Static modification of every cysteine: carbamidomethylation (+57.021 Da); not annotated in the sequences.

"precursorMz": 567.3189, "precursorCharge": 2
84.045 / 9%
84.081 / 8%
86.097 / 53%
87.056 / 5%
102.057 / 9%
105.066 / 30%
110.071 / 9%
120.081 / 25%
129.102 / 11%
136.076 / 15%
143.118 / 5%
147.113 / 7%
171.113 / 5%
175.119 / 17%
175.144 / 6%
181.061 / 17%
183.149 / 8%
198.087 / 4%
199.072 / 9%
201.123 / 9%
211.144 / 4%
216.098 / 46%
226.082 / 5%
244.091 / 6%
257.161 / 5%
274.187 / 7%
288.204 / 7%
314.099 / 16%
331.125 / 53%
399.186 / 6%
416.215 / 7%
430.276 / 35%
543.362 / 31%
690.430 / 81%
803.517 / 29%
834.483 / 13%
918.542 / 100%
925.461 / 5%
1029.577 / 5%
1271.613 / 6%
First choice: SQDIFLGVVR
How sure: almost certain
Could also be: none close
Molecular formula: C51H84N14O15
Monoisotopic mass: 1132.6241 Da
Precursor error: -0.7 ppm
Backbone bonds with an ion: 7 of 9
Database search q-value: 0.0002
Protein match: non-specific serine/threonine protein kinase (SMACR_00815, A0A8S8ZXH6)
Residues: 214-223
Measured neutral mass: 1132.623 Da
Peak identities: 84.05 (imm. Q-NH3), 86.10 (imm. L/I), 120.08 (imm. F), 143.12 (int LG-CO), 171.11 (int LG), 175.12 (y1), 198.09 (b2-H2O), 199.07 (b2-NH3), 216.10 (b2), 244.09 (int QD), 257.16 (y2-NH3), 274.19 (y2), 314.10 (b3-NH3), 331.13 (b3), 430.28 (y4), 543.36 (y5), 690.43 (y6), 803.52 (y7), 918.54 (y8), 1029.58 (y9-NH3)

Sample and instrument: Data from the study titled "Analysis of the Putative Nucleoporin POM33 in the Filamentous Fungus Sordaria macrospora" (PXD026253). The sample was taken from Sordaria macrospora. Experimental condition: material: mycelium; medium: biomalt maize medium (BMM), liquid; time: 3 days growth; extract: anti-TagRFP-T pulldown, in-gel tryptic digest. Proteins were digested with trypsin. Mass spectrometer: Q Exactive HF. Note that fragments of known charge are reported as if singly charged.